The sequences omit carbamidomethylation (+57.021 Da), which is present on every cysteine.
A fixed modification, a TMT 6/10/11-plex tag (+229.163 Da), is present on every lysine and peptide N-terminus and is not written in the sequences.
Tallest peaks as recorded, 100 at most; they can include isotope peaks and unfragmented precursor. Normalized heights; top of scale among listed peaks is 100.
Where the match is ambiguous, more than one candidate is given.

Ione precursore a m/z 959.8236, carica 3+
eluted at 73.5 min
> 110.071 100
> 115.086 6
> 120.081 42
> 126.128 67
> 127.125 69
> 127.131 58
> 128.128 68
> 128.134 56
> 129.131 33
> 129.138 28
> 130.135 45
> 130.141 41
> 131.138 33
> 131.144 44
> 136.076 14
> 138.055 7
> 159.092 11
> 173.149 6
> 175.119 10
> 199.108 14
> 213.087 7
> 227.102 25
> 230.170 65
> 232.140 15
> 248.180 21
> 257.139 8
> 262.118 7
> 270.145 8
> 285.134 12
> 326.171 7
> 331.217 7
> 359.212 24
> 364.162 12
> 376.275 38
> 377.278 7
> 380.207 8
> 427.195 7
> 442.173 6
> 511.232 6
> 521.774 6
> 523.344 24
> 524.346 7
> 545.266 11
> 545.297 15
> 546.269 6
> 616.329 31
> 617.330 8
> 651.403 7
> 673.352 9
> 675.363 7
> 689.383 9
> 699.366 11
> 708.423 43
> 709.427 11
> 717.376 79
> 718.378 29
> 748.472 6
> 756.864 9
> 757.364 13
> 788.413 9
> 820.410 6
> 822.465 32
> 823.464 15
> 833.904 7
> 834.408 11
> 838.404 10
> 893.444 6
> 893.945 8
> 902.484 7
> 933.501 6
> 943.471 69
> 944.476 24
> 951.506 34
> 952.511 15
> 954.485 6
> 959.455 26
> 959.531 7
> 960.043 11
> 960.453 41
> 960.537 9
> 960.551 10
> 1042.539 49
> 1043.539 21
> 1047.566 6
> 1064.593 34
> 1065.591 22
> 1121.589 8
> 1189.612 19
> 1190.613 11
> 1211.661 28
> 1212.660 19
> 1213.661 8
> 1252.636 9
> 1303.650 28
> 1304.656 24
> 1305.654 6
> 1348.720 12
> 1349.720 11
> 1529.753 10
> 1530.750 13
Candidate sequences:
1) EWATPEVFNPEHFLENGQFK 99%
PTMs: only the fixed ones | Theoretical neutral mass: 2876.4539 Da | Matched intensity: 83% | Source protein: Cytochrome P450 2J5 (Cyp2j5, O54749) | Position in protein: 413-432 | Taxon: Mus musculus | Neutral mass: 2876.449 Da
Interpreted peaks:
110.071 → H immonium
717.376 → b4
943.471 → b6
127.125 → reporter ion
128.128 → reporter ion
126.128 → reporter ion
230.170 → cleaved tag
127.131 → reporter ion
128.134 → reporter ion
1042.539 → b7
130.135 → reporter ion
131.144 → reporter ion
708.423 → y4
120.081 → F immonium
130.141 → reporter ion
376.275 → y1
951.506 → y6
1064.593 → y7
131.138 → reporter ion
129.131 → reporter ion
822.465 → y5
616.329 → b3
718.378 → b4 M+1
129.138 → reporter ion
1303.650 → b9
1211.661 → y8
227.102 → int PE
523.344 → y2
944.476 → b6 M+1
1304.656 → b9 M+1
359.212 → b1
1065.591 → y7 M+1
1043.539 → b7 M+1
1189.612 → b8
1212.660 → y8 M+1
545.297 → b2
952.511 → y6 M+1
823.464 → y5 M+1
199.108 → int TP
1530.750 → b11 M+1
1348.720 → y9
285.134 → int HF
364.162 → int PEH
834.408 → b12++ M+1
1190.613 → b8 M+1
1349.720 → y9 M+1
709.427 → y4 M+1
159.092 → W immonium
699.366 → b4-H2O
1529.753 → b11
689.383 → a4
257.139 → int HF-CO
270.145 → int ATP
617.330 → b3 M+1
1213.661 → y8 M+2
331.217 → a1
377.278 → y1 M+1
651.403 → y3
262.118 → int FN
524.346 → y2 M+1
326.171 → int PEV
833.904 → b12++
933.501 → y6-H2O
1047.566 → y7-NH3
511.232 → int PEHF
1305.654 → b9 M+2

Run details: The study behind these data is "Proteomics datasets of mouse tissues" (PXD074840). The analysed material came from Mus musculus. Sample conditions: strain: C57BL/6N; sex: male and female mixed in TMT set. Protein cleavage by trypsin. The mass spectrometer used was Orbitrap Exploris 240, with HCD as the fragmentation method.